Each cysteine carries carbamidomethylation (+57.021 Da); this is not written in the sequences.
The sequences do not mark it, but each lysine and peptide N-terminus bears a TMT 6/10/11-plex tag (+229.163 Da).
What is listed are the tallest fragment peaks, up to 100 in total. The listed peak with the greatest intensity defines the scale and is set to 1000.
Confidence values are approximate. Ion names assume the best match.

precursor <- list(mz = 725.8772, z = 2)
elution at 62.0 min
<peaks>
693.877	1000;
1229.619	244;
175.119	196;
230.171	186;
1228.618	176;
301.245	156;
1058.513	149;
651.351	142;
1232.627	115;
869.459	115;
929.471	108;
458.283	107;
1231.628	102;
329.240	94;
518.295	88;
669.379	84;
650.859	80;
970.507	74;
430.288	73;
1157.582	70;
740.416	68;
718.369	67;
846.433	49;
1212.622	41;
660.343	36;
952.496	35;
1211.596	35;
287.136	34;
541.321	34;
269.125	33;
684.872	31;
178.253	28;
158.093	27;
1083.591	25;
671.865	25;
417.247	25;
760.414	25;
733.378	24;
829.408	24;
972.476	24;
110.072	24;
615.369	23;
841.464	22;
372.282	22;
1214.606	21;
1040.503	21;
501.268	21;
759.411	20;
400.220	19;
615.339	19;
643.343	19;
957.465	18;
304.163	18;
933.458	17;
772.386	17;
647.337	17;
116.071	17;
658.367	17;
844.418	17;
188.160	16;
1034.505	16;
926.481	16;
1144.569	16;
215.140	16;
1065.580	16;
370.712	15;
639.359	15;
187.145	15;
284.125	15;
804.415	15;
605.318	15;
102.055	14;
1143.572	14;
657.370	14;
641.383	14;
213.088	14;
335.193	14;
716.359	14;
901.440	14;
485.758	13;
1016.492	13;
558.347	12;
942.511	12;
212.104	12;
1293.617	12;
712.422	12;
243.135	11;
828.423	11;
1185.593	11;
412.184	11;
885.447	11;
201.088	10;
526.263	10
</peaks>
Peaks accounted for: {"parent-CH4SO++": 693.877, "y1+": 175.119, "whole tag": 230.171, "a1+": 301.245, "y9-CH4SO+": 1058.513, "b6-CH4SO+": 869.459, "y8-CH4SO+": 929.471, "b2+": 458.283, "b1+": 329.240, "y4+": 518.295, "b4-CH4SO+": 669.379, "b7-CH4SO+": 970.507, "a2+": 430.288, "b5-CH4SO+": 740.416, "y6+": 718.369, "y7+": 846.433, "y2-NH3+": 287.136, "b3-CH4SO+": 541.321, "y1-NH3+": 158.093, "b8-CH4SO+": 1083.591, "y3+": 417.247, "b4+": 733.378, "y7-NH3+": 829.408, "y4-NH3+": 501.268, "y3-NH3+": 400.220, "y2+": 304.163, "b6+": 933.458, "y5+": 647.337, "b7+": 1034.505, "b5+": 804.415, "b3+": 605.318, "immonium E": 102.055, "b7-H2O+": 1016.492, "y7-H2O+": 828.423}
Peptide call: VEM(ox)QAETLER - 0.99
Modified residues: oxidation on M3
Molecular formula: C57[13C]4H104N15[15N]O22S
Precursor error: +4.3 ppm
Share of listed intensity explained: 61%
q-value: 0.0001
Protein's organism: Desulfitobacterium hafniense
Residues whose order the peaks leave open: none

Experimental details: Material from Desulfitobacterium hafniense DCB-2 was analysed. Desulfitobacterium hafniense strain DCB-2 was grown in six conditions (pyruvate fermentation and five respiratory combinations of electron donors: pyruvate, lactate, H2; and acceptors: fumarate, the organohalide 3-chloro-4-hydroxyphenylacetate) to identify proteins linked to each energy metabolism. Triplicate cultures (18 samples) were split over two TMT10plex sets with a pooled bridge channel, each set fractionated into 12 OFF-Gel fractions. Digested with trypsin. Fragmentation by HCD; spectra measured on Orbitrap Fusion Lumos.